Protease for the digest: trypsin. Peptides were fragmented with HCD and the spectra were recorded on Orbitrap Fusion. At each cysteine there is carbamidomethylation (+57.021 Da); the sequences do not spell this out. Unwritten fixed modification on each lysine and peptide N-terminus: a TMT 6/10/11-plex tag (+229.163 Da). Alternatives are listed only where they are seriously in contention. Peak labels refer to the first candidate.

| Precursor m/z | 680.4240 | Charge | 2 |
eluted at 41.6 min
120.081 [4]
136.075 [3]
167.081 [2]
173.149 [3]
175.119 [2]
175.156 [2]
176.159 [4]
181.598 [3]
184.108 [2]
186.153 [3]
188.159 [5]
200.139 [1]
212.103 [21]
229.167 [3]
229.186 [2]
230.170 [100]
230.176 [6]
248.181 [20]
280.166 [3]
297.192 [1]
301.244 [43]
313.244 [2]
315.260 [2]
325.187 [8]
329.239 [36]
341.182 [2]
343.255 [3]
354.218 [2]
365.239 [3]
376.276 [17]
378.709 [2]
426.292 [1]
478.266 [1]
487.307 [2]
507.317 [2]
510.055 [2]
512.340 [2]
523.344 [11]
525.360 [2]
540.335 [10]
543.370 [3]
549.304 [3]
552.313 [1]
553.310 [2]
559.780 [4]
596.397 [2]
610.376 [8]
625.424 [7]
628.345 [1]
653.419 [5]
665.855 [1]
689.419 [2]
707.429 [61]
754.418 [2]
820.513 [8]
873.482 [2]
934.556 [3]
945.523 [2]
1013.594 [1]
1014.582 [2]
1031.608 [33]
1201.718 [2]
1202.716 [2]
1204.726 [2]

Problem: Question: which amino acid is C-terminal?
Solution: Lysine [K].

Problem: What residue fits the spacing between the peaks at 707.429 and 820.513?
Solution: A difference of 113.084 is observed; it matches leucine or isoleucine (L/I), residue mass 113.084.

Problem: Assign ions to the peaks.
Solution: F immonium at 120.081, int(PN-CO) at 184.108, int(PN) at 212.103, tag ion at 230.170, a1 at 301.244, int(PNL) at 325.187, b1 at 329.239, y4++ at 354.218, y1 at 376.276, b2 at 426.292, a3 at 512.340, y2 at 523.344, b3 at 540.335, y3 at 610.376, a4 at 625.424, b4 at 653.419, y4-H2O at 689.419, y4 at 707.429, y5 at 820.513, y6 at 934.556, y7-H2O at 1013.594, y7-NH3 at 1014.582, y7 at 1031.608

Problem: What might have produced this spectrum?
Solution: {"VPNLPSFK": "99%"}

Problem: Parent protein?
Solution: Adaptor related protein complex 3 subunit sigma 1 (Ap3s1, A0ABK0LFZ5), residues 233 to 240.

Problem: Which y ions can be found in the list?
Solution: y1, y2, y3, y4, y5, y6 and y7.

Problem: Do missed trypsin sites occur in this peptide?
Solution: No site was missed.

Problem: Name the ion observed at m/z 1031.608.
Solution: Peak at m/z 1031.608, assigned y7: the last 7 residues (PNLPSFK), charge 1+.